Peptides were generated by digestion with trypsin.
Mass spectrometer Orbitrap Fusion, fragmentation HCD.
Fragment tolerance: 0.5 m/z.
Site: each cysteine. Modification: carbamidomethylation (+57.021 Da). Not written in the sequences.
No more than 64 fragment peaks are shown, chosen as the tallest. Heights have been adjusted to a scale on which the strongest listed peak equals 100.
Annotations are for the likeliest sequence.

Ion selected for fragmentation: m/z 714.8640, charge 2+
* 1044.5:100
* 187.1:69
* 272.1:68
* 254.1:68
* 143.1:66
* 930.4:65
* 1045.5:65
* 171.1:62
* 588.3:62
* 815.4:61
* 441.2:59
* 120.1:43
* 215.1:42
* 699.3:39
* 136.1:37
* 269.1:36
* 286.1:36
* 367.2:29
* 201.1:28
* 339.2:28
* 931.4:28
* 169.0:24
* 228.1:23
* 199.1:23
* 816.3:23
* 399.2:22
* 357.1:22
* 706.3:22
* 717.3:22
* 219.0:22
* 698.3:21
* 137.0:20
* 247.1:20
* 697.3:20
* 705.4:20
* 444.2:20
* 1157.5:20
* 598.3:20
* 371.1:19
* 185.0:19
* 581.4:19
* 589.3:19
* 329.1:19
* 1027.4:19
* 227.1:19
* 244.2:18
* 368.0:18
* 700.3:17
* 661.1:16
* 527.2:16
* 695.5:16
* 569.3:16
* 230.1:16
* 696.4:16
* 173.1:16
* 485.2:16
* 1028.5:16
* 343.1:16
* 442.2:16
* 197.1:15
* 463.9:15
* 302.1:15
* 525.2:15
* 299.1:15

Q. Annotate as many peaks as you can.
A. 269.1 y3; 441.2 y5; 588.3 y6; 815.4 y8; 930.4 y9; 1044.5 y10; 1157.5 y11; 171.1 b2; 272.1 b3; 698.3 y7-H2O; 699.3 y7-NH3; 254.1 b3-H2O; 143.1 a2; 244.2 a3; 367.2 b4-H2O or y4-NH3; 1027.4 y10-NH3 or b10-H2O; 120.1 immonium F; 442.2 y5 isotope; 589.3 y6 isotope; 700.3 y7-NH3 isotope; 816.3 y8 isotope; 931.4 y9 isotope

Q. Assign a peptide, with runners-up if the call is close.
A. GLTLNDVQFGDGGK(+8)
Probability correct: 99%

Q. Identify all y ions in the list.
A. y3, y5, y6, y8, y9, y10 and y11.